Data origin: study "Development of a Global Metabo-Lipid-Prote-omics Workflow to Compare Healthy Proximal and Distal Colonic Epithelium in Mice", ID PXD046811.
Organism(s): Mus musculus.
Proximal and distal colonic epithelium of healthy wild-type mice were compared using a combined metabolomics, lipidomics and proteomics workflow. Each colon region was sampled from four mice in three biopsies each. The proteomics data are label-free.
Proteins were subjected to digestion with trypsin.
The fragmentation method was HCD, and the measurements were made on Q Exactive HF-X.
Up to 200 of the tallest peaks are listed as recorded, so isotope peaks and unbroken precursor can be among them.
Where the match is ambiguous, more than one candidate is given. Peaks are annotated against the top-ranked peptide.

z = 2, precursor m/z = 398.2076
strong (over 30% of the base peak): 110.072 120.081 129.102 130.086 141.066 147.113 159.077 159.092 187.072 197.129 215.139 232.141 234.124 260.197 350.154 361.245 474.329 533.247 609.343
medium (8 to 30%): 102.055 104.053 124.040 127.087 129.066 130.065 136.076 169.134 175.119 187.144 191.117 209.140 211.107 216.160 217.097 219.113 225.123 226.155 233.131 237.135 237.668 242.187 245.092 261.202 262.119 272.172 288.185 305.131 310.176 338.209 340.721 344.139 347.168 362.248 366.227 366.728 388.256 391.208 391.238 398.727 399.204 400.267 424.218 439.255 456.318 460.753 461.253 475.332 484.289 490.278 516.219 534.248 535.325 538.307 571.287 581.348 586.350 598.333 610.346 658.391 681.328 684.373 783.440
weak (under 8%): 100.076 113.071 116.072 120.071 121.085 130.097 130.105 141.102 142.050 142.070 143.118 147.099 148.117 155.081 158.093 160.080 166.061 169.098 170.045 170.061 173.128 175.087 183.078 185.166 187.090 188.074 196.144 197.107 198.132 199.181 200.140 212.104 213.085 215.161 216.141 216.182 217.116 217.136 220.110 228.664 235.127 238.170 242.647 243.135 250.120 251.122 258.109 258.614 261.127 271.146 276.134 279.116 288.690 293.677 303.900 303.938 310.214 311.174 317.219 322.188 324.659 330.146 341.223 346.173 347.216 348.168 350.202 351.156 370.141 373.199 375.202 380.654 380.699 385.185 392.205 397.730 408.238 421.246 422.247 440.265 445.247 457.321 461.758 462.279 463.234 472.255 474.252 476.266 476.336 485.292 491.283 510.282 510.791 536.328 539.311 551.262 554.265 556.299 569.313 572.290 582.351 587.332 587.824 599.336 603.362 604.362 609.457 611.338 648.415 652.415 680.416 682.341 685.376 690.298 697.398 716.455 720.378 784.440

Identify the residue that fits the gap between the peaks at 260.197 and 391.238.
The gap equals 131.041 and corresponds to methionine (M), which has a residue mass of 131.040.

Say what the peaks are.
y1+ +K	147.113
y2+ +L	260.197
y3+ +M	391.238
y4+ +F	538.307
y5+ +A	609.343
b2+ +GE	187.072
b3+ +A	258.109
y1-H2O+	129.102
y1-NH3+	130.086
y2-H2O+	242.187
y6-H2O+	720.378
a2+	159.077
internal AFM	350.154
internal AFML	463.234
imm. E	102.055
imm. M	104.053
imm. F	120.081
imm. F M+1	121.085
y1+ M+1	148.117
a2+ M+1	160.080
b2+ M+1	188.074
y2+ M+1	261.202
internal AFM M+1	351.156
y4+ M+1	539.311
y5+ M+1	610.346

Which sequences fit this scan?
GEAFMLK (98%)

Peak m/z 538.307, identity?
The ion y4+ gives the peak at m/z 538.307; it corresponds to the last 4 residues (FMLK), charge 1+.

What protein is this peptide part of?
Murinoglobulin-1 (Mug1, P28665), residues 807 to 813; number of other genes with the same peptide: 3.

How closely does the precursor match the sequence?
m/z (calc) = 398.2071; error = +1.2 ppm.